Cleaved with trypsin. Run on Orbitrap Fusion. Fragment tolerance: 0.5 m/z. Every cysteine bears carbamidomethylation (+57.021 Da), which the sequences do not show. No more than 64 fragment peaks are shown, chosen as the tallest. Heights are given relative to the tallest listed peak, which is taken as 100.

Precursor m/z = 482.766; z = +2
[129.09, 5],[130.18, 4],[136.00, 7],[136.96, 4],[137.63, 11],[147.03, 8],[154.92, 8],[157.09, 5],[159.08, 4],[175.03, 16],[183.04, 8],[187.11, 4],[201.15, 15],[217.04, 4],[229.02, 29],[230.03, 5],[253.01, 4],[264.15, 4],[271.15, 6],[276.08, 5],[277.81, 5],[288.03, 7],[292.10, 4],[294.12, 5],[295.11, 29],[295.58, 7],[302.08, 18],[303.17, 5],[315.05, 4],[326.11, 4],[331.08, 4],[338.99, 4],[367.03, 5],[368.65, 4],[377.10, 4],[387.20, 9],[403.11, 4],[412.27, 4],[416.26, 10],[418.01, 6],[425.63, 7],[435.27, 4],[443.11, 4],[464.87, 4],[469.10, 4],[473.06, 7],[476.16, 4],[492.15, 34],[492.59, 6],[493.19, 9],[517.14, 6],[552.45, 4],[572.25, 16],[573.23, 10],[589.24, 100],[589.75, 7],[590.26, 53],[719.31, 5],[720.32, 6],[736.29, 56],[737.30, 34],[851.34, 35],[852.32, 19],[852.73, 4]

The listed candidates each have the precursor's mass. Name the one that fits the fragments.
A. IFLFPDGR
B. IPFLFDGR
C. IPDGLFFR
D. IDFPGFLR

IDFPGFLR, labeled D. Per candidate, the matched b and y ions number 2 for A, 2 for B, 5 for C and 11 for D.

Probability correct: 99%
Fragment annotation: 157.09 y1-H2O | 175.03 y1 | 201.15 a2 | 229.02 b2 | 271.15 y2-NH3 | 288.03 y2 | 295.11 y5²⁺ | 368.65 y6²⁺ | 435.27 y3 | 473.06 b4 | 492.15 y4 | 572.25 y5-NH3 | 589.24 y5 | 719.31 y6-NH3 | 736.29 y6 | 737.30 y6 13C | 851.34 y7 | 852.32 y7 13C